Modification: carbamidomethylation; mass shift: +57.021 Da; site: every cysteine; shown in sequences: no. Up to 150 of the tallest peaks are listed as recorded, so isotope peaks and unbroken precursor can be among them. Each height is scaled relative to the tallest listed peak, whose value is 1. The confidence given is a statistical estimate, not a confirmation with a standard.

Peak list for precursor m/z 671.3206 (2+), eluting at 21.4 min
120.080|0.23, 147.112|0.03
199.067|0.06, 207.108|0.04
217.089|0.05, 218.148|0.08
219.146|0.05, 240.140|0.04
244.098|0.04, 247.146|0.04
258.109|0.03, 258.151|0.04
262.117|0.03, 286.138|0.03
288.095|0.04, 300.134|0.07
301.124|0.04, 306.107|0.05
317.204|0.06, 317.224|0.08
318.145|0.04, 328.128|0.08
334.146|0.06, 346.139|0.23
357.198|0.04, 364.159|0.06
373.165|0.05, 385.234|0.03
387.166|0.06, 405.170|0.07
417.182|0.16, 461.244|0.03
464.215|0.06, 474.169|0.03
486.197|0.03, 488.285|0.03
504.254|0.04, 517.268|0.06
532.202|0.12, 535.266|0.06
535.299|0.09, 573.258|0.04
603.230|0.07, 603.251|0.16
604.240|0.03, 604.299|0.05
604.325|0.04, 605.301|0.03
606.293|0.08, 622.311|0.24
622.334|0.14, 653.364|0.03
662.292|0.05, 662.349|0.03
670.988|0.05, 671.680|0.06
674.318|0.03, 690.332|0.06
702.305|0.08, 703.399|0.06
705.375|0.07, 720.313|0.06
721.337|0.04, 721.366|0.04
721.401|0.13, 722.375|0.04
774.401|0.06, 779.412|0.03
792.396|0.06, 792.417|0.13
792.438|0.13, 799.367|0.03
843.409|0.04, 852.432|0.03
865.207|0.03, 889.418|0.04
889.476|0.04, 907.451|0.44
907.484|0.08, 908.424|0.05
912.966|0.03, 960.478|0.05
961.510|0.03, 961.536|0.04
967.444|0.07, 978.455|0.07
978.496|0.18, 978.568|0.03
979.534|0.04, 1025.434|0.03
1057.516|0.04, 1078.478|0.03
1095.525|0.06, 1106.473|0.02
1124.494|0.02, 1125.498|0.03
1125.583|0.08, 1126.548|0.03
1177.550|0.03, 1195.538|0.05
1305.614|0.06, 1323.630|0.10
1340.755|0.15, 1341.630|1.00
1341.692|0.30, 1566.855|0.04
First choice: ESFADAVSW[Dioxidation]VAK
Posterior probability: 90%
Modifications: dioxidation on W9 | Calculated mass: 1340.6248 Da | Explained intensity: 55% | Cleavages seen: 10 of 11 | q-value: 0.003 | Measured neutral mass: 1340.627 Da | Order taken from the database: E1-S2
Identified fragments: [(147.112, "y1 +K"), (218.148, "y2 +A"), (317.224, "y3 +V"), (535.299, "y4 +W[Dioxidation]"), (622.311, "y5 +S"), (721.401, "y6 +V"), (792.417, "y7 +A"), (907.451, "y8 +D"), (978.496, "y9 +A"), (1125.583, "y10 +F"), (217.089, "b2 +ES"), (364.159, "b3 +F"), (720.313, "b7"), (1025.434, "b9 +SW[Dioxidation]"), (1124.494, "b10 +V"), (1195.538, "b11 +A"), (604.299, "y5-H2O"), (703.399, "y6-H2O"), (774.401, "y7-H2O"), (889.418, "y8-H2O"), (960.478, "y9-H2O"), (961.510, "y9-NH3"), (199.067, "b2-H2O"), (346.139, "b3-H2O"), (417.182, "b4-H2O"), (532.202, "b5-H2O"), (603.251, "b6-H2O"), (702.305, "b7-H2O"), (1106.473, "b10-H2O"), (1177.550, "b11-H2O"), (662.292, "precursor-H2O++"), (1341.630, "precursor"), (240.140, "int AVS-H2O"), (258.109, "int ADA"), (258.151, "int AVS"), (286.138, "int DAV"), (334.146, "int FAD"), (504.254, "int VSW[Dioxidation]V"), (120.080, "imm(F)"), (605.301, "y5-H2O isotope")]

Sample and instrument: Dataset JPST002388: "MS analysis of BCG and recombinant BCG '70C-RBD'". Recorded for this sample: organism: Mycobacterium bovis BCG; medium: Sauton medium; extract: SDS-PAGE gel band, in-gel trypsin digest. Digestion of the proteins employed trypsin. Data were collected on TripleTOF 5600.